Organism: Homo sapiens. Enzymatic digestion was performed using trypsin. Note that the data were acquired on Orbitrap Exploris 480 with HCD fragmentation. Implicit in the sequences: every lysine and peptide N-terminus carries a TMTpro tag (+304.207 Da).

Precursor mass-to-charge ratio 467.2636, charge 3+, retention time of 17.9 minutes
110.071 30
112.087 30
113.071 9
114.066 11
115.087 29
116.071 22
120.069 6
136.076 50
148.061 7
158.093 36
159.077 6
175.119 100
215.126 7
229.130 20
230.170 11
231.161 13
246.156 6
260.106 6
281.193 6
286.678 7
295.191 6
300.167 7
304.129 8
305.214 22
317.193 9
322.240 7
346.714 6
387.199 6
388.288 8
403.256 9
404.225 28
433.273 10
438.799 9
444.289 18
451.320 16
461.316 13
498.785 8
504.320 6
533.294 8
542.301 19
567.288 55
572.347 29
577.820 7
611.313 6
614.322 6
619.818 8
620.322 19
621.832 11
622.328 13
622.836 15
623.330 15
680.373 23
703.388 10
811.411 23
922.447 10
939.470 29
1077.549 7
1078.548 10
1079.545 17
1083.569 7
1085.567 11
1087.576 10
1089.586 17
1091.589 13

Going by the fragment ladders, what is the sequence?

A neutral mass of 1398.769 Da follows from the precursor at m/z 467.2636 with charge 3+.

From the C-terminus, the y series, with water plus one proton (19.018) as its origin:
y1 175.119: +156.101 = R
y2 246.156: +71.037 = A
y3 317.193: +71.037 = A
y4 404.225: +87.032 = S
y5 567.288: +163.063 = Y
y6 680.373: +113.085 = L/I
y7 811.411: +131.038 = M
y8 939.470: +128.059 = Q
Subtract the last y ion from the whole peptide (MH+): 460.31 = R with the terminal +304.21

The spectrum matches RQMIYSAAR, whose calculated mass is 1398.773 Da. The steps do not tell L from I, so the letters chosen there are not shown by the ladders.

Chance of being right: 99%
Peaks accounted for: 112.087 = R-NH3 immonium; 136.076 = Y immonium; 158.093 = y1-NH3; 159.077 = SA internal; 175.119 = y1; 229.130 = y2-NH3; 231.161 = b1++; 246.156 = y2; 260.106 = QM internal; 286.678 = b2-NH3++; 295.191 = b2++; 300.167 = y3-NH3; 305.214 = intact tag; 317.193 = y3; 387.199 = y4-NH3; 404.225 = y4; 461.316 = b1; 498.785 = b5++; 533.294 = b6-H2O++; 542.301 = b6++; 567.288 = y5; 572.347 = b2-NH3; 577.820 = b7++; 680.373 = y6; 703.388 = b3-NH3; 811.411 = y7; 922.447 = y8-NH3; 939.470 = y8